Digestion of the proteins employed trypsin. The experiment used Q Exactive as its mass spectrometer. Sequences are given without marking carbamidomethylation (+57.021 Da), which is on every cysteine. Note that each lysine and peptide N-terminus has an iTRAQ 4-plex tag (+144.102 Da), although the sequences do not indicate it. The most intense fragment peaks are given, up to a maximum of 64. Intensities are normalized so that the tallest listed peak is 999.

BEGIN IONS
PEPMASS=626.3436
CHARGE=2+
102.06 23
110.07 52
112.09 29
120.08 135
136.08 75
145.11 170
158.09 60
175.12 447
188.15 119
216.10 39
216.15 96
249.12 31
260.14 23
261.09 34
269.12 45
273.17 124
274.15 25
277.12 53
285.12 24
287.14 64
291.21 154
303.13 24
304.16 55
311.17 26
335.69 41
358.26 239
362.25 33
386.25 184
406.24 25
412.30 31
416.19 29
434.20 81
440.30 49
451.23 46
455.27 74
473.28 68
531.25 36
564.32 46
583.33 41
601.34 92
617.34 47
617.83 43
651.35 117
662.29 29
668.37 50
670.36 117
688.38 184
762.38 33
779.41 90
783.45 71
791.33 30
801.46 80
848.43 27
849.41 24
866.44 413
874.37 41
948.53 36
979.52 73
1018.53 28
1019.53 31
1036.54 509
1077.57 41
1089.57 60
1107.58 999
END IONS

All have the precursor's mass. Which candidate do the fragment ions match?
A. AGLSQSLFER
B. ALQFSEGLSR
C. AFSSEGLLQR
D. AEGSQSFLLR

AGLSQSLFER, listed as A. b and y ions matched: 18 for A, 4 for B, 4 for C and 4 for D.

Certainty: 99%
Fragment matches: 175.12 is y1; 304.16 is y2; 451.23 is y3; 564.32 is y4; 651.35 is y5; 779.41 is y6; 866.44 is y7; 979.52 is y8; 1036.54 is y9; 216.15 is b1; 273.17 is b2; 386.25 is b3; 473.28 is b4; 601.34 is b5; 688.38 is b6; 801.46 is b7; 948.53 is b8; 1077.57 is b9; 158.09 is y1-NH3; 287.14 is y2-NH3; 434.20 is y3-NH3; 762.38 is y6-NH3; 848.43 is y7-H2O; 849.41 is y7-NH3; 1018.53 is y9-H2O; 455.27 is b4-H2O; 583.33 is b5-H2O; 670.36 is b6-H2O; 783.45 is b7-H2O; 188.15 is a1; 358.26 is a3; 617.34 is precursor-H2O++; 617.83 is precursor-NH3++; 216.10 is internal-SQ; 249.12 is internal-FE-CO; 277.12 is internal-FE; 285.12 is internal-SQS-H2O; 303.13 is internal-SQS; 102.06 is immonium E; 112.09 is immonium R-NH3; 120.08 is immonium F; 145.11 is whole tag